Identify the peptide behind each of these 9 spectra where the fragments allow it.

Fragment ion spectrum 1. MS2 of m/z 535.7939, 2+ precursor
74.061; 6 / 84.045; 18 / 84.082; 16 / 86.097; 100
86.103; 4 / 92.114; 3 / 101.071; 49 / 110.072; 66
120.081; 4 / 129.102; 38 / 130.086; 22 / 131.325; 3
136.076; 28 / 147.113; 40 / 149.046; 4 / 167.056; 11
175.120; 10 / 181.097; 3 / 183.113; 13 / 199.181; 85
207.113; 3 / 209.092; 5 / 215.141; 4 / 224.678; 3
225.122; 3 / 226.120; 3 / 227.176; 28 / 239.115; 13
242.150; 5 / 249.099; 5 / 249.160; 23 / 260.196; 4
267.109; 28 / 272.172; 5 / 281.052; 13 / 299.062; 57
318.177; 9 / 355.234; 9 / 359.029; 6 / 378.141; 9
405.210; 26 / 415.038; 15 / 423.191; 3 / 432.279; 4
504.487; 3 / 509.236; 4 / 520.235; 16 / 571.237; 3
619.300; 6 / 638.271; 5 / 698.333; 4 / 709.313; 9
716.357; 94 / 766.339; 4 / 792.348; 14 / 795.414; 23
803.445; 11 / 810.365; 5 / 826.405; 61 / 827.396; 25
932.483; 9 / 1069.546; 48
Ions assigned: 147.11: y1, 318.18: y3, 405.21: y4, 520.24: y5, 619.30: y6, 716.36: y7, 227.18: b2, 355.23: b3, 129.10: y1-H2O, 130.09: y1-NH3, 826.41: y8-H2O, 827.40: y8-NH3, 199.18: a2, 226.12: int. QP, 242.15: int. IQ, 84.05: imm. Q-NH3, 84.08: imm. K-NH3, 86.10: imm. L/I, 101.07: imm. Q
Peptide: IIQPVDSGNK
Certainty: near certain, 99%
Not ruled out: none in contention
Theoretical neutral mass: 1069.5768 Da
Cleavages seen: 7 of 9

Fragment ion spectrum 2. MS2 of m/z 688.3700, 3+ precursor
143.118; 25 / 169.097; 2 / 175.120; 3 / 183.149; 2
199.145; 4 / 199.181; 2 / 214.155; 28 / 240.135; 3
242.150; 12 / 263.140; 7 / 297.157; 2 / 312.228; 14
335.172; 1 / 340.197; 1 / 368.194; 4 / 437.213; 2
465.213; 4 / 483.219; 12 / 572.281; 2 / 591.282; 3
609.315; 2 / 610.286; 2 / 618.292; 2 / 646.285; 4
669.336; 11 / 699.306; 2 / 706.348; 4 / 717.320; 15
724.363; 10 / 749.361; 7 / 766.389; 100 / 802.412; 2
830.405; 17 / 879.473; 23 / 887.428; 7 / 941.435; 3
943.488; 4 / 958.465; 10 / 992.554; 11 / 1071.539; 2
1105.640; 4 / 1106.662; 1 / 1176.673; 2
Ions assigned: 175.12: y1, 572.28: y4, 669.34: y5, 335.17: y5++, 766.39: y6, 879.47: y7, 992.55: y8, 1105.64: y9, 1176.67: y10, 242.15: b2, 724.36: b8, 887.43: b9, 958.47: b10, 1071.54: b11, 749.36: y6-NH3, 706.35: b8-H2O, 143.12: a1, 214.16: a2, 169.10: int. AP, 240.14: int. APA, 297.16: int. PAAG, 368.19: int. PAAGA, 483.22: int. PAAGAD
Peptide: (+57.02)-LAPAAGADYALILPPSYFR
Certainty: likely, 70%
Not ruled out: something else, long shot, 30%

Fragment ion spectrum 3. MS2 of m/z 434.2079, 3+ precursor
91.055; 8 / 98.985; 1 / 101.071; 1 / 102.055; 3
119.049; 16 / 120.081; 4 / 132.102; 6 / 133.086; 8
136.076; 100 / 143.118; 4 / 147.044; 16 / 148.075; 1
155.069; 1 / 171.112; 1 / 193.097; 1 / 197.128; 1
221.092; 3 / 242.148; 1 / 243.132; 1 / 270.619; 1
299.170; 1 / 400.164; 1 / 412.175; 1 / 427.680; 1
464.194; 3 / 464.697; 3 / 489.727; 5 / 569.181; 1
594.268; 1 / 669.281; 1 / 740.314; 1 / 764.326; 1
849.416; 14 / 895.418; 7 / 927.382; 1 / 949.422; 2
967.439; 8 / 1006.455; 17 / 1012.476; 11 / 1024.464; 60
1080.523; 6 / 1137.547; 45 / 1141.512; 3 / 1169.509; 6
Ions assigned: 132.10: y1, 412.18: y3, 669.28: y6, 740.31: y7, 967.44: y9, 1080.52: y10, 1137.55: y11, 221.09: b2, 1169.51: b11, 949.42: y9-H2O, 193.10: a2, 1141.51: a11, 143.12: int. GL-CO, 171.11: int. GL, 242.15: int. LQ, 299.17: int. GLQ, 101.07: imm. Q, 102.06: imm. E, 136.08: imm. Y
Peptide: YGLQVAEAGLEL plus a calcium ion in place of two protons (+37.947 Da), site not determined
Certainty: very likely, 90%
Not ruled out: none in contention

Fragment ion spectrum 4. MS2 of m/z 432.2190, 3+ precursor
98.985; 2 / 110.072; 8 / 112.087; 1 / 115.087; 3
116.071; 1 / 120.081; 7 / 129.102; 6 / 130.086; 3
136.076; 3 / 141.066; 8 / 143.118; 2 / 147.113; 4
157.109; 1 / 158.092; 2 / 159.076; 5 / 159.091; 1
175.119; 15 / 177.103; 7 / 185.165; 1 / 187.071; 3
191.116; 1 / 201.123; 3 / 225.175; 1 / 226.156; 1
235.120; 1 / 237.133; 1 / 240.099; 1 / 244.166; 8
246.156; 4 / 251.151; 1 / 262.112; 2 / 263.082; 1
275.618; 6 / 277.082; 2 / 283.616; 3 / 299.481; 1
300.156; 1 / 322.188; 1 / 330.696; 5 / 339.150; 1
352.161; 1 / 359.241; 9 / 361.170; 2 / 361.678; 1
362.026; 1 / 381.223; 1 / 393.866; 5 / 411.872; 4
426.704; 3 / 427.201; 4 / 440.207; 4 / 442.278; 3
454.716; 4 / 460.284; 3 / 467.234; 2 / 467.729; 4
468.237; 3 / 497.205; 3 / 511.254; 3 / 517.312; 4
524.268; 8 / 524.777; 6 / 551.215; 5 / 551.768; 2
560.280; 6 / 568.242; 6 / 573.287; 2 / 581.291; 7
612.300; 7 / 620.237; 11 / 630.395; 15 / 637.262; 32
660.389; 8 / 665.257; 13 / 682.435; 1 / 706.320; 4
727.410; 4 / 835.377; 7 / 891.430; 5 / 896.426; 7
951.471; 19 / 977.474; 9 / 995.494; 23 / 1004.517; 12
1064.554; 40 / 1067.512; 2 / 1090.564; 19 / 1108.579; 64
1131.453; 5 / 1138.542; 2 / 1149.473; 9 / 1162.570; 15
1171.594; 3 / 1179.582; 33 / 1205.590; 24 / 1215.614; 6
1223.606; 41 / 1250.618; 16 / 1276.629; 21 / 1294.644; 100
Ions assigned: nothing assigned
Peptide: no reliable match

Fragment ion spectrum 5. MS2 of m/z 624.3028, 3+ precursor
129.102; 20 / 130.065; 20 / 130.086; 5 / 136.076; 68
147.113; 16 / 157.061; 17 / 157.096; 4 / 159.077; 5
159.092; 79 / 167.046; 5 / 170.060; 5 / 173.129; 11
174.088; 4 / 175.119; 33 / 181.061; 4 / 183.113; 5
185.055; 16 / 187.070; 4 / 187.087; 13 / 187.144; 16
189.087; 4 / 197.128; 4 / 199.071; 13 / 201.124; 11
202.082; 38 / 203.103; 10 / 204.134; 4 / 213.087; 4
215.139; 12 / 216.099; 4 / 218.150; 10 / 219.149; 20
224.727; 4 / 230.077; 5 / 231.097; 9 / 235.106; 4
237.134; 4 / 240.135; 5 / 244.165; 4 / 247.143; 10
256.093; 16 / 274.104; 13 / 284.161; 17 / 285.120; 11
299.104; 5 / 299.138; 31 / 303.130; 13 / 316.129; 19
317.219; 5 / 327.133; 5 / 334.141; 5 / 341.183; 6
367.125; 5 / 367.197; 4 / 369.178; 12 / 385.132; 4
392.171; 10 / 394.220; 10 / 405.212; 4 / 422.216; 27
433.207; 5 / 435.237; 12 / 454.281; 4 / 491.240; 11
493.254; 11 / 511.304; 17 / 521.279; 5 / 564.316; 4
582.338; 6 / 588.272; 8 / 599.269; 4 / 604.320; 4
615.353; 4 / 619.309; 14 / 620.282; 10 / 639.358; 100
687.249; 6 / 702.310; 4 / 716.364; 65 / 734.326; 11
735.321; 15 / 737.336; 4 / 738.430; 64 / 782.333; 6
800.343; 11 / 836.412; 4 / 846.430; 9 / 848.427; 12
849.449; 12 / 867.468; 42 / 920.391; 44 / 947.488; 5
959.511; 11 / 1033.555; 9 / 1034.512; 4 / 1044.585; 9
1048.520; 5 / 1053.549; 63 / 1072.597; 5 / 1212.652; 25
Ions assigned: 147.11: y1, 218.15: y2, 317.22: y3, 454.28: y4, 511.30: y5, 582.34: y6, 639.36: y7, 738.43: y8, 867.47: y9, 1053.55: y10, 202.08: b2, 303.13: b3, 129.10: y1-H2O, 130.09: y1-NH3, 201.12: y2-NH3, 849.45: y9-H2O, 185.06: b2-NH3, 285.12: b3-H2O, 800.34: b8-H2O, 174.09: a2, 256.09: int. N(+0.98)GT-H2O, 274.10: int. N(+0.98)GT, 159.09: imm. W
Peptide: SNTEN(+0.98)GTIWEVGAGHVAK
Certainty: very likely, 90%
Not ruled out: none in contention
Theoretical neutral mass: 1869.8857 Da
Cleavages seen: 12 of 17

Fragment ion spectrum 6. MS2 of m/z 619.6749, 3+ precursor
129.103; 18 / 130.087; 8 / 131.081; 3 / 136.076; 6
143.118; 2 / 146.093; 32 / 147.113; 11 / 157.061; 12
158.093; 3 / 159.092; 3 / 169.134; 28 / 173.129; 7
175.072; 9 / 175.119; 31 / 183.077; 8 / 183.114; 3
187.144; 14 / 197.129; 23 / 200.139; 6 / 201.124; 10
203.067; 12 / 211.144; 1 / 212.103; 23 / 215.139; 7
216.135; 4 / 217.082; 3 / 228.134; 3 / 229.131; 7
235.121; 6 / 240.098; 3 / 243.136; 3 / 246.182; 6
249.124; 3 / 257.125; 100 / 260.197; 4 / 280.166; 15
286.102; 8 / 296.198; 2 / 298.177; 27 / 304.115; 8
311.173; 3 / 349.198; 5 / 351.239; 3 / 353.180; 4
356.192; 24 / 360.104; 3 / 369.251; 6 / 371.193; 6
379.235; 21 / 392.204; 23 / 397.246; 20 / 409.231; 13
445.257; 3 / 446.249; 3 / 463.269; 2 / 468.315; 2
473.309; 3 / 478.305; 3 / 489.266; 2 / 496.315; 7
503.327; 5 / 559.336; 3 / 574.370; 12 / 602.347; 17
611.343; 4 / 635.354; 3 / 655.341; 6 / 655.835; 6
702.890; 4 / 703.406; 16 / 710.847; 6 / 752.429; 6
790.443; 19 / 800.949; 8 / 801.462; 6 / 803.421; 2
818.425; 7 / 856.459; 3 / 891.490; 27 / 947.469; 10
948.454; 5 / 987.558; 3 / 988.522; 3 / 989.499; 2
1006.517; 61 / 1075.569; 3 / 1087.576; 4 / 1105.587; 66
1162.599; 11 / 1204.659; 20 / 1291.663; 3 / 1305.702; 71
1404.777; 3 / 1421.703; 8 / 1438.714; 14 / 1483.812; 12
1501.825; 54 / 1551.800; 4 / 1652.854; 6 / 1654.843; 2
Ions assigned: 175.12: y1, 503.33: y4, 574.37: y5, 703.41: y6, 790.44: y7, 891.49: y8, 446.25: y8++, 1006.52: y9, 1105.59: y10, 1204.66: y11, 1305.70: y12, 1404.78: y13, 702.89: y13++, 1501.83: y14, 800.95: y15++, 257.13: b2, 356.19: b3, 752.43: b7, 158.09: y1-NH3, 200.14: y3-NH3++, 989.50: y9-NH3, 1087.58: y10-H2O, 1483.81: y14-H2O, 856.46: y16-NH3++, 240.10: b2-NH3, 635.35: b6-H2O, 229.13: a2, 169.13: int. VP-CO, 173.13: int. VT-CO, 183.11: int. VT-H2O, 197.13: int. VP, 201.12: int. VT, 217.08: int. DT, 228.13: int. QV, 280.17: int. PVT-H2O, 286.10: int. DTS-H2O, 296.20: int. VPV, 298.18: int. PVT, 304.12: int. DTS, 397.25: int. VPVT, 496.32: int. PVTVV, 611.34: int. PVTVVD
Peptide: (+57.02)-AQVPVTVVDTSEASLKR
Certainty: likely, 70%
Not ruled out: something else, long shot, 30%

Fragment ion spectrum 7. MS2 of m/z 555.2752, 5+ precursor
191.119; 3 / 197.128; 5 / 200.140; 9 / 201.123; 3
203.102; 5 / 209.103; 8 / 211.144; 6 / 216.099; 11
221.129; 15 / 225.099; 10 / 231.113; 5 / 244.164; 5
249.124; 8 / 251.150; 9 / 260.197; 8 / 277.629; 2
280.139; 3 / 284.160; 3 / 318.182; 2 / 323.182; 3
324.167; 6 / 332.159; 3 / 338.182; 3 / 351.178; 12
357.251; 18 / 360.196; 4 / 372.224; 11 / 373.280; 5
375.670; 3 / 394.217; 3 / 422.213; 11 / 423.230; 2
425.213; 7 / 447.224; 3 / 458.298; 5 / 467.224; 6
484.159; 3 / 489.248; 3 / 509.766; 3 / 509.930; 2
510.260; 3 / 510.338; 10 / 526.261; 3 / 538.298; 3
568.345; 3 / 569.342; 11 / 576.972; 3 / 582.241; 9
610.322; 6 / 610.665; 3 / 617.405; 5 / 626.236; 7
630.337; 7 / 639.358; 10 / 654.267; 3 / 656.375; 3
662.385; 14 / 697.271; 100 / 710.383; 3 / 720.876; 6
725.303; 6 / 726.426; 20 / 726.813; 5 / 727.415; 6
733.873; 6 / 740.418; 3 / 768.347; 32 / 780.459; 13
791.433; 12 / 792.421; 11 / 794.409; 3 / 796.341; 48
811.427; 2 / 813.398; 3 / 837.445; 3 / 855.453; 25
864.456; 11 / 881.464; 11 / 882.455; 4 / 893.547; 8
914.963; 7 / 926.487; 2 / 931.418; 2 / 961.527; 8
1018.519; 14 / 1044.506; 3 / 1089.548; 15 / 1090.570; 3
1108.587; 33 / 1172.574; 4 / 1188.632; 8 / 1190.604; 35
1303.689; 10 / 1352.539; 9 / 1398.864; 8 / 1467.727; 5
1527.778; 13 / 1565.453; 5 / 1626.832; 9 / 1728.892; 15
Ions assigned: 260.20: y2, 373.28: y3, 510.34: y4, 726.43: y6, 855.45: y7, 1018.52: y8, 509.77: y8++, 1089.55: y9, 1190.60: y10, 1303.69: y11, 720.88: y12++, 1527.78: y13, 509.93: y13+++, 1626.83: y14, 864.46: y15++, 914.96: y16++, 610.32: y16+++, 351.18: b4, 422.21: b5, 582.24: b6, 697.27: b7, 796.34: b8, 837.45: y7-H2O, 1172.57: y10-H2O, 323.18: a4, 394.22: a5, 768.35: a8, 201.12: int. TV, 203.10: int. TT, 209.10: int. AH, 221.13: int. FT-CO, 225.10: int. SH, 231.11: int. FT-H2O, 249.12: int. FT, 251.15: int. HI, 280.14: int. AAH, 324.17: int. VSH, 338.18: int. SHI, 425.21: int. TVSH, 467.22: int. SEHL, 484.16: int. HAC(+57.02)D, 510.26: y13+++ isotope
Peptide: AAAHAC(+57.02)DVFTTVSHITAYESEHLLK via the M+1 peak
Certainty: near certain, 99%
Not ruled out: none in contention
Theoretical neutral mass: 2770.3385 Da
Cleavages seen: 19 of 24

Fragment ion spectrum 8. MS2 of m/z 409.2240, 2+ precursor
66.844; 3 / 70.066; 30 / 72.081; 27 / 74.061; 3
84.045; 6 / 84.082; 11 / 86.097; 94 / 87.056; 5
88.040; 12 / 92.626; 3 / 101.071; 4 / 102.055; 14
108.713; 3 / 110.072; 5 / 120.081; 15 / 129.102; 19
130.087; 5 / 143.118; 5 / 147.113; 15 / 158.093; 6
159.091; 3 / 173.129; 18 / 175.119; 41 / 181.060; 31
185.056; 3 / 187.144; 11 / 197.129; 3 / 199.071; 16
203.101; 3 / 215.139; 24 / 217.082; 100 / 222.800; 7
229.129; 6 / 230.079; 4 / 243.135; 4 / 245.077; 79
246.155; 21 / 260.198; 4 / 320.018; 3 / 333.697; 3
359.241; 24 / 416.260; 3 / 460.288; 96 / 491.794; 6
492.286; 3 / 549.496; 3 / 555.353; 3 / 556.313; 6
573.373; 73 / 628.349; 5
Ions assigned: 175.12: y1, 246.16: y2, 359.24: y3, 460.29: y4, 573.37: y5, 245.08: b2, 158.09: y1-NH3, 229.13: y2-NH3, 88.04: a1, 217.08: a2, 187.14: int. LT-CO, 197.13: int. LT-H2O, 215.14: int. LT, 243.14: int. EL, 74.06: imm. T, 84.05: imm. E-H2O, 86.10: imm. L/I, 102.06: imm. E
Peptide: DELTLAR
Certainty: near certain, 99%
Not ruled out: none in contention
Theoretical neutral mass: 816.4341 Da
Cleavages seen: 5 of 6

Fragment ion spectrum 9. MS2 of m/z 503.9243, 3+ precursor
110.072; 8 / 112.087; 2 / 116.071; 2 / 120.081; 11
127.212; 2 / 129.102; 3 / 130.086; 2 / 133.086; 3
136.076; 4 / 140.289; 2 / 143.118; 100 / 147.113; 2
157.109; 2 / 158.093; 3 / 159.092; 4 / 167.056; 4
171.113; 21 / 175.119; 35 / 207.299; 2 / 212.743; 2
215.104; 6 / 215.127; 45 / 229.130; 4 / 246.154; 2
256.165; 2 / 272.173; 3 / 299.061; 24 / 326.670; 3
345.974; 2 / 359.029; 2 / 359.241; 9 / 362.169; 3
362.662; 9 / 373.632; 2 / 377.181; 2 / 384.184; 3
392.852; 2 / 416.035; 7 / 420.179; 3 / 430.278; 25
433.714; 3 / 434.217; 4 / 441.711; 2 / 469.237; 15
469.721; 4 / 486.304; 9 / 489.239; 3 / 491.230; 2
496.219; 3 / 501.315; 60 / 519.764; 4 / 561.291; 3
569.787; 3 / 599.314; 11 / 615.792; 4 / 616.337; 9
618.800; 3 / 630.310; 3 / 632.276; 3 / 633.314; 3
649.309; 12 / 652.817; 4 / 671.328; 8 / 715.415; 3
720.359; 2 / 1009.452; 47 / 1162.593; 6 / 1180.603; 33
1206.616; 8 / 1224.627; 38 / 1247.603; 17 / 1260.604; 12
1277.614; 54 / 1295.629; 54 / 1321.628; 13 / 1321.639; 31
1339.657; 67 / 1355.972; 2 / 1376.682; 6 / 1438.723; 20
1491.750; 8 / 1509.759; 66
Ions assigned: 175.12: y1, 246.15: y2, 359.24: y3, 430.28: y4, 501.32: y5, 377.18: y7++, 519.76: y10++, 1224.63: y12, 1339.66: y13, 1438.72: y14, 171.11: b2, 1009.45: b10, 157.11: y1-H2O, 158.09: y1-NH3, 229.13: y2-NH3, 1206.62: y12-H2O, 1321.64: y13-H2O, 143.12: a2, 1509.76: precursor, 215.10: int. VD, 256.17: int. AAL, 112.09: imm. R-NH3
Peptide: AVDSVIATVDAALAR, carrying a calcium ion in place of two protons (+37.947 Da) at an undetermined site
Certainty: very likely, 90%
Not ruled out: none in contention

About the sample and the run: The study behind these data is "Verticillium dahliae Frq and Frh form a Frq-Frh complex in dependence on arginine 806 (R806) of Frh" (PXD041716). organism=Verticillium dahliae JR2. Enzyme used for proteolysis: trypsin. Spectrometer: Q Exactive HF. Note that fragments of known charge are reported as if singly charged.